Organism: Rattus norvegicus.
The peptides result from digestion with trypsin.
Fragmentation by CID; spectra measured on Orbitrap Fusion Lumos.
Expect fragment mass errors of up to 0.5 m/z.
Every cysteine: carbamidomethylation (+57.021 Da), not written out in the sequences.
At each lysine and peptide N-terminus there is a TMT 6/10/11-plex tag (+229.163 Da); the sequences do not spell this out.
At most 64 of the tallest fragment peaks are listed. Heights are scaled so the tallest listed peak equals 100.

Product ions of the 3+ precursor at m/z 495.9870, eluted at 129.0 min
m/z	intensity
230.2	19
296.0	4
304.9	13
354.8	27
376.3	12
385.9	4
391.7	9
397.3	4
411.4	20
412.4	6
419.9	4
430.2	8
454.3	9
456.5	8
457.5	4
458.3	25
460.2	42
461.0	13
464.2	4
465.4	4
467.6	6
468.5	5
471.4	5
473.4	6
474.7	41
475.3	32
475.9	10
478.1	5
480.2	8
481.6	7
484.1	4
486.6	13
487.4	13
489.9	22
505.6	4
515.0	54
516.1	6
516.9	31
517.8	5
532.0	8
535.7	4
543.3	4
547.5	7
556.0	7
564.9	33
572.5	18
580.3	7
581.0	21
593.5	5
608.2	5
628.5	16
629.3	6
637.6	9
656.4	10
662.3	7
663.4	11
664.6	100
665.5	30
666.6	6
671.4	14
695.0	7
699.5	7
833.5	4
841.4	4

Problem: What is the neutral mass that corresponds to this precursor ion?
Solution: With 1.00728 as the proton mass, (m/z − 1.00728) × 3 = 1484.939 Da.

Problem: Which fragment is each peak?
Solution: 376.3 (y1); 430.2 (a2); 458.3 (b2); 465.4 (y6^2); 515.0 (y7^2); 556.0 (b8^2); 572.5 (y8^2); 628.5 (y3-17); 629.3 (y3-17 iso1); 671.4 (b4); 841.4 (b6)

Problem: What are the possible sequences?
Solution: LDVNVALRK
Estimated confidence: 95%

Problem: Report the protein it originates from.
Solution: Retinol-binding protein 1 (Rbp1, P02696), residues 24 to 32.

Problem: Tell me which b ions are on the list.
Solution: b2, b4, b6 and b8.